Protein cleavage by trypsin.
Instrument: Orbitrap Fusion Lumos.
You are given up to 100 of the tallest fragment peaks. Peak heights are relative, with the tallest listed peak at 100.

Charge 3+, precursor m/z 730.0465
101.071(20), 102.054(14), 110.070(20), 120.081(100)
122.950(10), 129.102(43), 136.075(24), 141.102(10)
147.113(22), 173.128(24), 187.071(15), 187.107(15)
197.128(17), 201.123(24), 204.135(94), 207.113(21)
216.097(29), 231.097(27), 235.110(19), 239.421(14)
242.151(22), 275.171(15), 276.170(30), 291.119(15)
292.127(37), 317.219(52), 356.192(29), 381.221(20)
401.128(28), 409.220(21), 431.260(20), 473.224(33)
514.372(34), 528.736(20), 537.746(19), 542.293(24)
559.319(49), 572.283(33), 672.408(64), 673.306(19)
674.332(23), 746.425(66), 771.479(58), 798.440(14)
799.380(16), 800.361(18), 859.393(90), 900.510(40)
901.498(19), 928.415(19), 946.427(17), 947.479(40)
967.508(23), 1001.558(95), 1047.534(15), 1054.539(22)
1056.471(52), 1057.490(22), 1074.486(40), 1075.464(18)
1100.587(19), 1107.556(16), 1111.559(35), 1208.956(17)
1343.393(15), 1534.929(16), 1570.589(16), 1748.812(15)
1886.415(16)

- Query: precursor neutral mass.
  Multiplying (m/z − 1.00728) by 3 gives a neutral mass of 2187.118 Da.

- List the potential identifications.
  ASLHYTGESQLTEVLQNLGK - 99%

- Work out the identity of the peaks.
  147.113 -> y1 | 204.135 -> y2 | 317.219 -> y3 | 431.260 -> y4 | 559.319 -> y5 | 672.408 -> y6 | 771.479 -> y7 | 900.510 -> y8 | 1001.558 -> y9 | 409.220 -> b4 | 572.283 -> b5 | 859.393 -> b8 | 946.427 -> b9 | 1074.486 -> b10 | 537.746 -> b10++ | 129.102 -> y1-H2O | 187.107 -> y2-NH3 | 542.293 -> y5-NH3 | 928.415 -> b9-H2O | 1056.471 -> b10-H2O | 528.736 -> b10-H2O++ | 173.128 -> internal SL-CO | 187.071 -> internal GE | 201.123 -> internal SL | 216.097 -> internal SQ | 231.097 -> internal TE | 242.151 -> internal QL | 356.192 -> internal LQN | 101.071 -> imm(Q) | 102.054 -> imm(E) | 110.070 -> imm(H) | 136.075 -> imm(Y)

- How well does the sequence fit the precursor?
  Error in ppm: +0.2 (calculated m/z 730.0463).

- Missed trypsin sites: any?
  No missed cleavages.

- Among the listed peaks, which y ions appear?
  y1, y2, y3, y4, y5, y6, y7, y8 and y9.